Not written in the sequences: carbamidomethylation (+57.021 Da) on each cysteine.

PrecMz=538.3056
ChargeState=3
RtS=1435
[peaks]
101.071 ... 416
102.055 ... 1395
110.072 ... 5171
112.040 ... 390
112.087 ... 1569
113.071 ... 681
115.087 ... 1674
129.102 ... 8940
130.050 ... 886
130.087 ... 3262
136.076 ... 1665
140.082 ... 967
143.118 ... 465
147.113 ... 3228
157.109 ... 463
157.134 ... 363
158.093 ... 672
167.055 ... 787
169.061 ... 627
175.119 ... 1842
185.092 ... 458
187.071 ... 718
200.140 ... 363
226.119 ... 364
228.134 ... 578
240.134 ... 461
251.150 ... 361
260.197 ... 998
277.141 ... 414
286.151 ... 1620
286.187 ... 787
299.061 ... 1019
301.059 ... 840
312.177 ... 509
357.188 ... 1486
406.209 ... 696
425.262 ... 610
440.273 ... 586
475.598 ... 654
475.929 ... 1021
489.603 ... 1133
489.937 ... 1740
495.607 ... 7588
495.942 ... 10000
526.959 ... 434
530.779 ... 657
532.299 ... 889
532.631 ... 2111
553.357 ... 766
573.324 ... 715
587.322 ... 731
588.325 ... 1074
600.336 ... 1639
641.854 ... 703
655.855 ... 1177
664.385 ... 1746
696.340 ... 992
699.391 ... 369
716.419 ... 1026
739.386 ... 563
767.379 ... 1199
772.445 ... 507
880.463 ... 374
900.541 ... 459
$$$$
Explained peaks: y1 +K (147.113) | y3 +HR (440.273) | y4 +L (553.357) | y5 +Y (716.419) | y7 +AI (900.541) | y11 2+ (664.385) | b1 +(ac)-S (130.050) | b2 +R (286.151) | b6 2+ (357.188) | b9 2+ +AIY (530.779) | b10 2+ +L (587.322) | b11 2+ +H (655.855) | y1-H2O (129.102) | y1-NH3 (130.087) | y2-NH3 (286.187) | y5-NH3 (699.391) | b6-NH3 (696.340) | b7-NH3 (767.379) | b8-NH3 (880.463) | a1 (102.055) | precursor-H2O 3+ (532.299) | precursor-NH3 3+ (532.631) | Imm-H (110.072) | Imm-R-NH3 (112.087) | Imm-Y (136.076)
Best match: (ac)-SRPSSRAIYLHRK
Confidence in the match: almost certain
Lower-ranked matches: none
Formula: C70H117N25O19 | Precursor error: -0.5 ppm | From protein: Epidermal growth factor receptor kinase substrate 8-like protein 3 (Eps8l3, Q91WL0) | Observed mass: 1611.895 Da | Order taken from the database: P3-R6, A7-I8

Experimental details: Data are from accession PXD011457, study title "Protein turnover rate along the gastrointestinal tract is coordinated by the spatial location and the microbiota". Sample: Mus musculus. Recorded for this sample: fraction: SAX fraction pH 11. Digested with trypsin. Precursor fragmentation: HCD.